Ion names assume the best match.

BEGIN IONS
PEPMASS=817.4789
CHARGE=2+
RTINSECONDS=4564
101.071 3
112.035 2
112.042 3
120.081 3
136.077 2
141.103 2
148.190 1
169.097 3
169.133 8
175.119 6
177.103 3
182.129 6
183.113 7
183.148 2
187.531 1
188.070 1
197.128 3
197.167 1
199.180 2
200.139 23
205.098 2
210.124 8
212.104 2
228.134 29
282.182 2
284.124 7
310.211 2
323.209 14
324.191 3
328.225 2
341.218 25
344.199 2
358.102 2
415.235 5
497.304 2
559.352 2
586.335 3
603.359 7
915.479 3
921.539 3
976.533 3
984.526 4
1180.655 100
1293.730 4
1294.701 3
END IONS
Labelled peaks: y_1 = 175.119, y_5 = 603.359, y_8 = 984.526, y_10 = 1180.655, y_11 = 1293.730, b_2 = 228.134, b_3 = 341.218, y_5-NH3 = 586.335, b_2-H2O = 210.124, b_3-H2O = 323.209, b_3-NH3 = 324.191, a_1 = 101.071, a_2 = 200.139, internal PA-CO = 141.103, internal PA = 169.097, internal PV-CO = 169.133, internal PV = 197.128, internal PAL = 282.182, internal IPV = 310.211, internal PVF = 344.199, internal PVFA = 415.235, immonium F = 120.081, immonium Y = 136.077
Match: QVLIPVFAYPALFR
Conf.: high, 90%
Alternatives: none
Modified residues: none; Chemical formula: C82H124N18O17; Theoretical neutral mass: 1632.9392 Da; Matched intensity: 81%; Bond coverage: 6 of 13; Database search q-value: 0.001; Protein: U32 family peptidase (TPE_1022, S5ZZ67); Position in protein: 619-632; Measured neutral mass: 1632.943 Da

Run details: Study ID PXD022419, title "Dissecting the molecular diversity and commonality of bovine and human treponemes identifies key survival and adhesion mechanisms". Conditions of this sample: organism: Treponema pedis; material: cell pellet. Enzyme: trypsin. The mass spectrometer was Q Exactive.